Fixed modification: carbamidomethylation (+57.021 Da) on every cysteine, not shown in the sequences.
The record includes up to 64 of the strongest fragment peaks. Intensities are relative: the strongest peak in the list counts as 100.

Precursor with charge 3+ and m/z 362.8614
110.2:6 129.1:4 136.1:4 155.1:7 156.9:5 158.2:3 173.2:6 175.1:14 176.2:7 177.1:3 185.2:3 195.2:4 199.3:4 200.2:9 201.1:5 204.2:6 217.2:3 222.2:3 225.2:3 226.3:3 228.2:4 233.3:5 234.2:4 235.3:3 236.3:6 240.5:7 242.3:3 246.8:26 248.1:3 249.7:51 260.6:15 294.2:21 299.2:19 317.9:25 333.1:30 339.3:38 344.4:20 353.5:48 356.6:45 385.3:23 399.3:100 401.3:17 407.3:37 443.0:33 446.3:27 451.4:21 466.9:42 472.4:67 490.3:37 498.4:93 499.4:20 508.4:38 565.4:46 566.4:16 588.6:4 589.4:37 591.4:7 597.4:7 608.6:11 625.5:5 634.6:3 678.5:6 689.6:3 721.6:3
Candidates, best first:
1. [+26.0157]-AGYTAVVSHR - leaning, 80%
Precursor neutral mass: 1085.562 Da
Peak annotations:
* 110.2 = imm H
* 136.1 = imm Y
* 155.1 = b2
* 175.1 = y1
* 200.2 = y3++ or y5+++
* 249.7 = y4++
* 294.2 = y2-H2O
* 299.2 = y5++
* 385.3 = y7++
* 399.3 = y3
* 401.3 = b4-H2O
* 466.9 = y8++
* 490.3 = b5
* 498.4 = y4
* 499.4 = y4 isotope
* 589.4 = b6
* 597.4 = y5

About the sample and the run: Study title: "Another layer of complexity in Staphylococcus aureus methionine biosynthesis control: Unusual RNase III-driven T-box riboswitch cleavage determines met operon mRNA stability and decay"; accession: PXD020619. In terms of species, the sample is from Staphylococcus aureus subsp. aureus str. Newman. Conditions of this sample: strain: Newman; material: cells; medium: chemically defined medium without methionine; treatment: methionine addition after methionine deprivation; dose: 10 mM methionine. Enzymatic digestion was performed using trypsin. Fragment m/z values are accurate only to about 0.5.